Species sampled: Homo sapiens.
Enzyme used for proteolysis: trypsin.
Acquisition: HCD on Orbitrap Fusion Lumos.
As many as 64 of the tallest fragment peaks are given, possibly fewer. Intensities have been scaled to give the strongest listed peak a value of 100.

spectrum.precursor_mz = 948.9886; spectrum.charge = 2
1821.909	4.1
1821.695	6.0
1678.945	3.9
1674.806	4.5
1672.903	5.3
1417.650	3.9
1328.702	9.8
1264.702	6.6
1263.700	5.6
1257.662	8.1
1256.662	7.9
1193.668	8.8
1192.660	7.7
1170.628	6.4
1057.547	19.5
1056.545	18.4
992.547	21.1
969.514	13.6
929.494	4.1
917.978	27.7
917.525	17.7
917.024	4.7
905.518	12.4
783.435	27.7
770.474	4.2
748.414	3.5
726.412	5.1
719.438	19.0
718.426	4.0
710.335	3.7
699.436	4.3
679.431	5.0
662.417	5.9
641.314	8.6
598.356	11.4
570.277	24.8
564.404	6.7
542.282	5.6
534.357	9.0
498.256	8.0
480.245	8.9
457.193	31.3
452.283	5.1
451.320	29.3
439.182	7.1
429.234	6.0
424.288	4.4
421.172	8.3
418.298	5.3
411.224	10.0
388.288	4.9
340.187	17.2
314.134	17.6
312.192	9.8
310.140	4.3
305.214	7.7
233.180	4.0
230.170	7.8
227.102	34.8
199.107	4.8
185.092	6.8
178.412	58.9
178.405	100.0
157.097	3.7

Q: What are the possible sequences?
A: (ac)-TSPEIASLSWGQM(ox)K(tmtpro)
Assignment confidence: secure, 99%
Other contenders: nothing close

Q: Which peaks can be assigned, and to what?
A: b4+ = 457.19; y1+ = 451.32; y4+ = 783.44; b5+ = 570.28; y6-CH4SO+ = 992.55; y6+ isotope = 1057.55; y4-CH4SO+ = 719.44; y6+ = 1056.55; internal SPE = 314.13; internal PEI = 340.19; y5+ = 969.51; y5-CH4SO+ = 905.52; y2+ = 598.36; internal PEIA = 411.22; y2-CH4SO+ = 534.36; y8-CH4SO+ isotope = 1193.67; b6+ = 641.31; y8+ isotope = 1257.66; internal PEIAS = 498.26; y8+ = 1256.66; intact tag = 305.21; y8-CH4SO+ = 1192.66; b4-H2O+ = 439.18; y9-CH4SO+ isotope = 1264.70; y3-CH4SO+ = 662.42; a5+ = 542.28; y9-CH4SO+ = 1263.70; y3+ = 726.41; b3-H2O+ = 310.14; b7-H2O+ = 710.34

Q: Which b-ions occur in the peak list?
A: b4, b5 and b6.

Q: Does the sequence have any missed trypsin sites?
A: No site was missed.

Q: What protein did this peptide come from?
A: Mth938 domain-containing protein (AAMDC, Q9H7C9), residues 2 to 15.